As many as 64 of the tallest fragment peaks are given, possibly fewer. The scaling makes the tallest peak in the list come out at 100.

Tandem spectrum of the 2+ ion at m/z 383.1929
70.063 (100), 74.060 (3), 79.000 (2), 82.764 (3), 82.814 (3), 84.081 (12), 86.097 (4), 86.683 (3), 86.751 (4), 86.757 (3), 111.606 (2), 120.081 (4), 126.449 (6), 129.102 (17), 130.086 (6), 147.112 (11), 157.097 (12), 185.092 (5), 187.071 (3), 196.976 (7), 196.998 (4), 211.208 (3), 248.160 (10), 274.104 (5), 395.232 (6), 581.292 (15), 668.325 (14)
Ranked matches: {"PSGEFTK": "99%"}
Mods: none
Theoretical neutral mass: 764.3705 Da
Precursor mass error: +1.0 ppm
Share of listed intensity explained: 84%
Backbone bonds with an ion: 5 of 6
Protein: Thioredoxin domain-containing protein (SMACR_05911, A0A8S9A200)
Taxon: Sordaria macrospora
Precursor neutral mass: 764.371 Da
Termini: one end was not made by the enzyme
Ions assigned:
* 147.112 = y1
* 248.160 = y2
* 395.232 = y3
* 581.292 = y5
* 668.325 = y6
* 185.092 = b2
* 129.102 = y1-H2O
* 130.086 = y1-NH3
* 157.097 = a2
* 187.071 = int GE
* 274.104 = int SGE
* 70.063 = immonium P
* 74.060 = immonium T
* 84.081 = immonium K-NH3
* 120.081 = immonium F

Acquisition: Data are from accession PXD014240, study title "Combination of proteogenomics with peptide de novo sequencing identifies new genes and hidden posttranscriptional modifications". Sample from Sordaria macrospora. Sample details: strain: R19027 (wild type); genotype: wild type; genome: PRJNA391581; material: mycelium; time: 7 days; medium: BMM liquid medium; method: trypsin digestion, pH 8. The digesting enzyme was trypsin.